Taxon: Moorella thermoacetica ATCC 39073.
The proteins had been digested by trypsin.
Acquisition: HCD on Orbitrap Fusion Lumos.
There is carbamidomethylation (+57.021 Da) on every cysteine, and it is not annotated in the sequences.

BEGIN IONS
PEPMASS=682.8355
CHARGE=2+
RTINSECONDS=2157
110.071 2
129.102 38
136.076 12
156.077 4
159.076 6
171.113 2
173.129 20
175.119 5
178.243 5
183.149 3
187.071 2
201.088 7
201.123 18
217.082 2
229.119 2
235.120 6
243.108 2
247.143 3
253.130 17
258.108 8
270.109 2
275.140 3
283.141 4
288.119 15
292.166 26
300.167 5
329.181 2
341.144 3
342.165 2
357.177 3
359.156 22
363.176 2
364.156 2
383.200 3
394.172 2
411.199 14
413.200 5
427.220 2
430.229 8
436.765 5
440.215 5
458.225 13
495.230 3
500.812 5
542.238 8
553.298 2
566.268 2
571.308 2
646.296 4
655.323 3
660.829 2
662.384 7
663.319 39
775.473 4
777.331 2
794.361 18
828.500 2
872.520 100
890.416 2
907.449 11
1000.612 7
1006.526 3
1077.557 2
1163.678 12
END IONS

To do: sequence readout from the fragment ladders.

Precursor: m/z 682.8355; charge: 2+; neutral mass: 1363.656 Da.

Starting from water plus a proton (19.018), the y series reads from the C-terminus:
y1 156.077: +137.059 = H
y2 253.130: +97.053 = P
y4 495.230: +242.100 = a gap that fits N + Q (order open)
y5 566.268: +71.038 = A
y6 663.319: +97.051 = P
y7 794.361: +131.042 = M
y8 907.449: +113.088 = L/I
y10 1077.557: +170.108 = a gap that fits A + V, or G + L/I (order open)
Beyond the last y ion, up to the whole peptide (MH+): 287.11 = an unread stretch

b series from the N-terminal end, starting value H+ (1.007):
b2 159.076: +158.069 = a gap that fits A + S, or G + T (order open)
b3 288.119: +129.043 = E
b4 359.156: +71.037 = A
b5 458.225: +99.069 = V
b6 571.308: +113.083 = L/I

What the steps support is <158.069>EAVLMPA<242.100>PH; they leave the rest open. Each L may be isoleucine.

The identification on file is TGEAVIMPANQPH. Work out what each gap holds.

158.069: TG, 158.069 by calculation
242.100: NQ, 242.102 by calculation
Its calculated mass is 1363.655 Da, and the precursor gives 1363.656.

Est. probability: 0.99
Marked peaks: 156.077 -> y1; 253.130 -> y2; 495.230 -> y4; 566.268 -> y5; 663.319 -> y6; 794.361 -> y7; 907.449 -> y8; 1077.557 -> y10; 159.076 -> b2; 288.119 -> b3; 359.156 -> b4; 458.225 -> b5; 571.308 -> b6; 235.120 -> y2-H2O; 363.176 -> y3-H2O; 646.296 -> y6-NH3; 777.331 -> y7-NH3; 890.416 -> y8-NH3; 270.109 -> b3-H2O; 341.144 -> b4-H2O; 440.215 -> b5-H2O; 553.298 -> b6-H2O; 430.229 -> a5; 258.108 -> GEA internal; 283.141 -> PAN internal; 357.177 -> GEAV internal; 411.199 -> PANQ internal; 110.071 -> imm H